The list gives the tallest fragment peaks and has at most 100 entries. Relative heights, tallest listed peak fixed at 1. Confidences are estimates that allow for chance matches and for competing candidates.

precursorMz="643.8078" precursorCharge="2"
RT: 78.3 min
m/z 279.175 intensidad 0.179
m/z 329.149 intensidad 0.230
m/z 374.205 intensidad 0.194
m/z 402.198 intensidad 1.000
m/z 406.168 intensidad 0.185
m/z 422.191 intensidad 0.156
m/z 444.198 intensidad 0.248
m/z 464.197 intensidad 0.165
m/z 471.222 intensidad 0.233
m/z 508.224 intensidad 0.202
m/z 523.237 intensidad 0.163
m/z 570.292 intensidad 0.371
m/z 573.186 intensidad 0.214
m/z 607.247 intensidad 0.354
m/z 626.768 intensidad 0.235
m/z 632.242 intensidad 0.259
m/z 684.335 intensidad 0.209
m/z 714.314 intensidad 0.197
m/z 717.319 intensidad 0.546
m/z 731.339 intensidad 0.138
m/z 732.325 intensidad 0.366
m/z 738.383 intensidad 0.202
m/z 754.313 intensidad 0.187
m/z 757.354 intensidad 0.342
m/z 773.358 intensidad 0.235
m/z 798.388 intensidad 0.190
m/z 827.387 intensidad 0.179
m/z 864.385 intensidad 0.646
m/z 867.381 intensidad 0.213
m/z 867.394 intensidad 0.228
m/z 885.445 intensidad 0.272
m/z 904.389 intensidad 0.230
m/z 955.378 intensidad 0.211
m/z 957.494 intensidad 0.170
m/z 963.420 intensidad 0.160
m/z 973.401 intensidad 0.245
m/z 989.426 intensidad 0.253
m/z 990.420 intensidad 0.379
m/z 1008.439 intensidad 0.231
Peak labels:
m/z 374.205: a4
m/z 402.198: b4
m/z 471.222: b5-H2O
m/z 570.292: y5
m/z 684.335: y6
m/z 717.319: b7
m/z 864.385: b8
m/z 867.394: y8-H2O
m/z 990.420: b10-H2O
m/z 1008.439: b10
Match: STNVSNNFGSFL
Assignment confidence: almost certain, 99%
PTMs: none | Formula: C56H83N15O20 | Matched intensity: 39% | Source protein: Uncharacterized protein (A0A6M4B9K2) | Location: 193-204

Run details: Proteins extracted in SDT buffer at 95°C, FASP digestion with trypsin, peptides extracted with formic acid/acetonitrile into PEG-preloaded vials; nanoLC (RSLC, 2-column, 108 min) DDA on timsTOF HT. Protease for the digest: trypsin. The instrument used was timsTOF HT.